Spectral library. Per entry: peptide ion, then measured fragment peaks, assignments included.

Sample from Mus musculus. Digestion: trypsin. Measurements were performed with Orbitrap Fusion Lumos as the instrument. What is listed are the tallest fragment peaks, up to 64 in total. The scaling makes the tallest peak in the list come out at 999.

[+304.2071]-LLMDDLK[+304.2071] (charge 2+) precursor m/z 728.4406
110.071 356
120.080 270
136.075 178
141.102 60
157.133 65
158.092 60
159.091 66
167.081 60
167.117 68
169.097 126
169.133 83
173.149 59
175.118 143
181.096 64
183.148 61
197.128 111
198.087 93
212.102 103
216.097 173
230.169 568
232.176 168
248.193 82
269.124 58
300.137 77
305.214 665 whole tag
314.116 80
323.170 157
323.224 137
343.160 65
362.235 117
365.724 68
378.266 96
388.287 165
390.303 451 a1
392.246 118
404.282 80
406.261 405
418.297 842 b1
430.239 63
451.319 999 y1
465.241 98
470.206 67
531.381 452 b2
564.403 551 y2
600.243 68
602.382 58
614.382 62
614.418 84
632.428 108
662.421 151 b3
679.429 198 y3
777.447 253 b4
794.456 147 y4
801.477 94
826.375 64
835.430 95
892.474 483 b5
925.495 113 y5
1005.556 126 b6
1038.577 153 y6
1151.662 83
1169.510 57
1296.730 95
1298.745 659
Confidence: 0.99

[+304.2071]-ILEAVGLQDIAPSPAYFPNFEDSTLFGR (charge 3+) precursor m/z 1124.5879
110.071 254
115.086 101
120.080 470 imm. F
136.075 429 imm. Y
138.054 238
141.102 149 internal AP-CO
143.117 143
155.081 91
157.097 101 internal VG
158.092 97 y1-NH3
159.091 228
167.081 138 internal PS-H2O
168.065 99
169.097 284 internal AP
175.118 338 y1
181.587 389
185.091 128 internal PS
187.143 90 internal TL-CO
195.076 97
197.128 105 internal TL-H2O
201.123 106 internal DI-CO
211.143 117
212.102 216 internal PN
213.086 110
215.138 166 internal TL
226.082 118
228.134 103 internal AVG
229.118 96 internal DI
230.113 91
230.170 413
240.133 94
244.092 290 internal QD
300.154 96 internal EAV
305.214 437 whole tag
323.224 378
332.160 129 internal PAY
353.181 116 internal APSP
355.161 89
359.170 99 internal FPN
376.251 99
379.208 105 y3
388.186 186
388.287 150
390.302 179 a1
404.282 113
414.197 97 internal GLQD
418.297 608 b1
451.319 570
531.381 177 b2
546.357 108
548.372 167
660.423 521 b3
680.372 555 y6
731.460 999 b4
795.393 113 y7
830.529 489 b5
837.464 135
887.549 772 b6
939.515 98
1000.632 114 b7
1243.719 279 b9
1282.602 523 y11
1429.668 238 y12
1761.828 100
Confidence: 0.99